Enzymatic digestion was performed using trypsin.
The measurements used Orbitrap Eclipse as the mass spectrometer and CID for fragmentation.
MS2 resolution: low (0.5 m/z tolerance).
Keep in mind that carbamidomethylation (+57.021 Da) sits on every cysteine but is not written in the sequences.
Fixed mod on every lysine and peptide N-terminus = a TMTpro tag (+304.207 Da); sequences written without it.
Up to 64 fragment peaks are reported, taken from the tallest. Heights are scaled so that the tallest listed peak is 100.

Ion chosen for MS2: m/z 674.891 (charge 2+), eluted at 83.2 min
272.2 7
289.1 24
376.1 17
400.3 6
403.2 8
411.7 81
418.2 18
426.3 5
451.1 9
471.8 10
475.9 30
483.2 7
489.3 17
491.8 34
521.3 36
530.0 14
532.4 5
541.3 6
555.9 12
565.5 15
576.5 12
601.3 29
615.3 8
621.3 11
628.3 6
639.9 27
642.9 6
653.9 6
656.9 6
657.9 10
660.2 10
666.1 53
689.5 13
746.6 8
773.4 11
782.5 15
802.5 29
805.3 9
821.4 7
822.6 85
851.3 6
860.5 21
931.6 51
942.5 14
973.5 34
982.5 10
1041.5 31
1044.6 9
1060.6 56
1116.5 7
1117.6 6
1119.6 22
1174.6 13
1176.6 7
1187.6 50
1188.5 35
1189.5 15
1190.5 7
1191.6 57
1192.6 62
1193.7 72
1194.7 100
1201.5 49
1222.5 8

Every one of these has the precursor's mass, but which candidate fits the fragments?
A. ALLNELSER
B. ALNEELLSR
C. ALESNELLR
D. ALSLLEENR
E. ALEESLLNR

The answer is ALSLLEENR, option D. Ion matches (b and y): 5 for A, 6 for B, 6 for C, 14 for D and 7 for E.

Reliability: 99%
Peak assignments: y2-NH3 at 272.2 | y2 at 289.1 | b1 at 376.1 | y3 at 418.2 | b2 at 489.3 | b3 at 576.5 | y5 at 660.2 | precursor-H2O++ at 666.1 | b4 at 689.5 | y6 at 773.4 | b5 at 802.5 | y7 at 860.5 | b6 at 931.6 | y8 at 973.5 | b7 at 1060.6 | b8 at 1174.6